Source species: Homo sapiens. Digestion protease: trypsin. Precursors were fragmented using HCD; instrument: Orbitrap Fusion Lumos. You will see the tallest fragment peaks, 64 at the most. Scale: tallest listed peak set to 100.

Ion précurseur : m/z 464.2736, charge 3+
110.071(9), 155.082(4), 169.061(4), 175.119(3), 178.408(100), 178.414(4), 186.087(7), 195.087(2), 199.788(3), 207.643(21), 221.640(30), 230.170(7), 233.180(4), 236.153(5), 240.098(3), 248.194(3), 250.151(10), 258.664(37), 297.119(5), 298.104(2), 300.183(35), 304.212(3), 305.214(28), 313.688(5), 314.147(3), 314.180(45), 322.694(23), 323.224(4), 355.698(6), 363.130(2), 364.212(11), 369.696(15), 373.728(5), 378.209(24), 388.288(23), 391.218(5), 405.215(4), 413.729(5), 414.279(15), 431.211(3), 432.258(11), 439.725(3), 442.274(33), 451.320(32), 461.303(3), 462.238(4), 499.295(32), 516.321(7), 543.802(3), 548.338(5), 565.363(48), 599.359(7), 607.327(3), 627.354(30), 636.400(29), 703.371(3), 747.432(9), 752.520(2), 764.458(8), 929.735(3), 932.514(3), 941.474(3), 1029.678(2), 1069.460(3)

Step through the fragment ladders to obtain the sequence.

The precursor's neutral mass is 1389.799 Da, given m/z 464.2736 and charge 3+.

y ions, from the C-terminus, starting at water plus a proton (19.018):
y1 451.320: +432.302 = K(+304.21)
y2 565.363: +114.043 = N
y3 636.400: +71.037 = A
y4 764.458: +128.058 = Q
Last y -> MH+ (whole peptide): 626.35 = a gap of unknown composition

Here is the b series, read from the N-terminus and starting from a proton (1.007):
b1 442.274: +441.267 = H with the terminal +304.21
b2 499.295: +57.021 = G
b3 627.354: +128.059 = Q

Peptide: [TMTpro]-HGQQANK[TMTpro] | calculated mass: 1389.797 Da.

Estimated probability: 99%
Interpreted peaks: 451.32 [y1]; 565.36 [y2]; 636.40 [y3]; 764.46 [y4]; 442.27 [b1]; 221.64 [b1++]; 499.30 [b2]; 250.15 [b2++]; 627.35 [b3]; 314.18 [b3++]; 378.21 [b4++]; 413.73 [b5++]; 548.34 [y2-NH3]; 747.43 [y4-NH3]; 932.51 [y6-NH3]; 369.70 [b4-NH3++]; 405.22 [b5-NH3++]; 462.24 [b6-NH3++]; 414.28 [a1]; 599.36 [a3]; 186.09 [int GQ]; 314.15 [int GQQ]; 110.07 [immonium H]; 305.21 [tag ion]